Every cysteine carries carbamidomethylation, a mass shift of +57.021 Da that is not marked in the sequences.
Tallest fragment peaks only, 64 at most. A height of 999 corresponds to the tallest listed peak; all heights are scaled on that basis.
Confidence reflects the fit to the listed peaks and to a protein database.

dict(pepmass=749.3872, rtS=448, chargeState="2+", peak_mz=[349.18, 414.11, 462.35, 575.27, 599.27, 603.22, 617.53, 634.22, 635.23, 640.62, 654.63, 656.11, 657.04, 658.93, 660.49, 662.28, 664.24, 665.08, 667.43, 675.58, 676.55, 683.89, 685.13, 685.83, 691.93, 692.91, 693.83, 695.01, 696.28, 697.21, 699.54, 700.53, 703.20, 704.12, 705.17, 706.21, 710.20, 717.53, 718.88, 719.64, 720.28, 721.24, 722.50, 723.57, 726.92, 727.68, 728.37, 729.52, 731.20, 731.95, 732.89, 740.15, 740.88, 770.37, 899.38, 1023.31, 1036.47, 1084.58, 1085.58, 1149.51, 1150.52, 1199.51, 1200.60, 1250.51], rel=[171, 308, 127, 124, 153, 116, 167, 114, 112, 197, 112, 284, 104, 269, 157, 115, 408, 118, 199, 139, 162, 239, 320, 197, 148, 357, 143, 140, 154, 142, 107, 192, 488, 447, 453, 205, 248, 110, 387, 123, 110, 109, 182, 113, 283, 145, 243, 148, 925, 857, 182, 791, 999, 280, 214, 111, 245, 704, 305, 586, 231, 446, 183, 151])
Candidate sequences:
1. LGKDGQENGHITTK (confident)
Formula: C62H104N20O23; Calculated mass: 1496.7583 Da; Intensity explained: 36%; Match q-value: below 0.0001; Protein's organism: Mus musculus; Order taken from the database: G5-E7, N8-H10, T13-K14
Annotated peaks:
349.18 → y3
462.35 → y4
770.37 → y7
1084.58 → y10
1199.51 → y11
664.24 → y12(2+)
692.91 → y13(2+)
414.11 → b4
728.37 → b7
1036.47 → b10
1149.51 → b11
1250.51 → b12
599.27 → y5 or b6
899.38 → y8 or b9
740.15 → parent-H2O(2+)
729.52 → b7+i
1085.58 → y10+i
1150.52 → b11+i
1200.60 → y11+i

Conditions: Sample origin: Mus musculus. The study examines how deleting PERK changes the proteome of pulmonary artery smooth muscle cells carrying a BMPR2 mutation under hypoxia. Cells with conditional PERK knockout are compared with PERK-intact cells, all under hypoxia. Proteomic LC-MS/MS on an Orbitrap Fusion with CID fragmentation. The digesting enzyme was trypsin. Instrument for these spectra: Orbitrap Fusion ETD. Expect fragment mass errors of up to 0.5 m/z.